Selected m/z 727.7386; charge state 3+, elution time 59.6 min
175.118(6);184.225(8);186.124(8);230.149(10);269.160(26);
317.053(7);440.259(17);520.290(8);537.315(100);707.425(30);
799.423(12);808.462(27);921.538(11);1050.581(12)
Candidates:
* TKDNNLLGKFELTGIPPAPR | 90%
PTMs: none | Precursor error: -0.6 ppm | Intensity explained: 95% | Backbone bonds with an ion: 9 of 19 | Neutral mass: 2180.194 Da | Order not fixed by the main ion series: T1-K2, D3-L7, G8-F10, G14-I15, P17-P19
Annotated peaks:
175.118(6) "y1+";184.225(8) "none";186.124(8) "internal GK";230.149(10) "b2+";269.160(26) "y5++";
317.053(7) "none";440.259(17) "y4+";520.290(8) "y5-NH3+";537.315(100) "y5+";707.425(30) "y7+";
799.423(12) "b7+";808.462(27) "y8+";921.538(11) "y9+";1050.581(12) "y10+"

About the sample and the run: In terms of species, the sample is from Aspergillus brasiliensis CBS 101740. Recorded for this sample: strain: CBS 101740; material: conidia; treatment: pulsed light; dose: 1.24 J/cm2. Enzyme used for proteolysis: trypsin. The experiment used Q Exactive HF as its mass spectrometer.